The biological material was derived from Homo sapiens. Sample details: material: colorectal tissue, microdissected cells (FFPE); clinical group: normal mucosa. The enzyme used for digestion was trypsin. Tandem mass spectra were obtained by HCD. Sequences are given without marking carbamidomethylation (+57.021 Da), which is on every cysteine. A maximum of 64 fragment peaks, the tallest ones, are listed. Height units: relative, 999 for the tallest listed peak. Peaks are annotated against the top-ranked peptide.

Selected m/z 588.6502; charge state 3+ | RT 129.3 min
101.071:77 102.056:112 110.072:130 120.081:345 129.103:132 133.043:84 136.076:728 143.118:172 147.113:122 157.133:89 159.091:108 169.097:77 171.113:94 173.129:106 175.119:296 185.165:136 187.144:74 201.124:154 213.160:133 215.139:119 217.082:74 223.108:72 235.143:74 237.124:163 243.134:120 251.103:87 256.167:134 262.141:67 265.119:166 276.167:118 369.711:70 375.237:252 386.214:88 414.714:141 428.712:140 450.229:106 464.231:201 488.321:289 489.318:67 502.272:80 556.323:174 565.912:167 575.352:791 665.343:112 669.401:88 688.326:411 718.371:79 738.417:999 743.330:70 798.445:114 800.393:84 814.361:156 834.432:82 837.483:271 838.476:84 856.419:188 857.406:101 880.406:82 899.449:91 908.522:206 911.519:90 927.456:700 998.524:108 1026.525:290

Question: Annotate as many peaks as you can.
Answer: y(1) +R 175.119; y(2) +T 276.167; y(3) +V 375.237; y(4) +L 488.321; y(5) +S 575.352; y(6) +Y 738.417; y(6)^2+ 369.711; y(7) +V 837.483; y(8) +A 908.522; b(2) +LS 201.124; b(6) 688.326; b(8) +PA 856.419; b(8)^2+ 428.712; b(9) +A 927.456; b(9)^2+ 464.231; b(10) +V 1026.525; a(2) 173.129; a(10) 998.524; int(AV-CO) 143.118; int(PA) 169.097; int(AV) 171.113; int(LV-CO) 185.165; int(LV) 213.160; int(TD) 217.082; int(YS-CO) 223.108; int(YS) 251.103; imm. Y 136.076

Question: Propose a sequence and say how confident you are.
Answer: LSDRTDPAAVYSLVTR
Estimated confidence: very high, 99%

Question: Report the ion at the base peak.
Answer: The ion y(6) gives the peak at m/z 738.417; it corresponds to the last 6 residues (YSLVTR), charge 1+.

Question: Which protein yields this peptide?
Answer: Transient receptor potential cation channel subfamily M member 4 (TRPM4, Q8TD43), residues 93 to 108.